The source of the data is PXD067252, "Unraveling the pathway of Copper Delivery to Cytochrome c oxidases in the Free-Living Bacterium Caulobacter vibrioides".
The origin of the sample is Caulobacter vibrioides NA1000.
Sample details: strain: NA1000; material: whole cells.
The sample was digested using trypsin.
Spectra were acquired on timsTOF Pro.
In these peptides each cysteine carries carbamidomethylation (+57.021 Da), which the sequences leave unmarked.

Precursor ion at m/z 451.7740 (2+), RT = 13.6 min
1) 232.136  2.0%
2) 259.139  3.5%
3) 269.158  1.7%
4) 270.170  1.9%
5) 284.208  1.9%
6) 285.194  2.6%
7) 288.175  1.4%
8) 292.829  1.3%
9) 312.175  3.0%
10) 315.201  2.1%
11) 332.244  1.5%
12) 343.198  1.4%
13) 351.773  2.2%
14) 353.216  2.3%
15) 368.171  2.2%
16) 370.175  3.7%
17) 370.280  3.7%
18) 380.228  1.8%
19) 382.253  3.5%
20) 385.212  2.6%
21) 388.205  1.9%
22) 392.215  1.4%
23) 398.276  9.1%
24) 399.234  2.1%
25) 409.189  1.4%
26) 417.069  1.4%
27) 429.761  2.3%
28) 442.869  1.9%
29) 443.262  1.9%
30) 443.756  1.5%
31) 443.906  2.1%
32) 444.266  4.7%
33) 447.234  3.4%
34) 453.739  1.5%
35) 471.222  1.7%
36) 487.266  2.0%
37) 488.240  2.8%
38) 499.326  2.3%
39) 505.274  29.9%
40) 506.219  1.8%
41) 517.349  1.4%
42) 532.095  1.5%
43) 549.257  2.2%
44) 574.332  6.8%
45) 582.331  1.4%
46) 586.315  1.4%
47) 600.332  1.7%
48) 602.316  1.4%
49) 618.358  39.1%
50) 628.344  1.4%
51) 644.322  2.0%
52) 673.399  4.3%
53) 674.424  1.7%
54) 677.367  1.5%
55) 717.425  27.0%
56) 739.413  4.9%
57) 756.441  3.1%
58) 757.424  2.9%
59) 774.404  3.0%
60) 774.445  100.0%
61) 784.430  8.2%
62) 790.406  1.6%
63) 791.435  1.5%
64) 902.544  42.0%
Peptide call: KGVLTQTR
Confidence in the match: 99%
Mods: none
Molecular formula: C38H71N13O12
Monoisotopic mass: 901.5345 Da
Error: -1.2 ppm
Explained intensity: 71%
Cleavages seen: 5 of 7
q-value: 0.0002
Protein: Multifunctional fusion protein (cysC, A0A0H3C9Q7)
Position in protein: 139-146
Precursor neutral mass: 901.533 Da
Order not shown by the fragments: Q6-R8
Fragment annotation: y(7) = 774.445, prec = 902.544, y(5) = 618.358, y(4) = 505.274, y(6) = 717.425, b(4) = 398.276, a(4) = 370.280, y(2)-NH3 = 259.139, y(7)-H2O = 756.441, y(7)-NH3 = 757.424, y(4)-NH3 = 488.240, b(3) = 285.194, b(5) = 499.326, y(4)-H2O = 487.266, prec-NH3(2+) = 443.262, int. LTQ = 343.198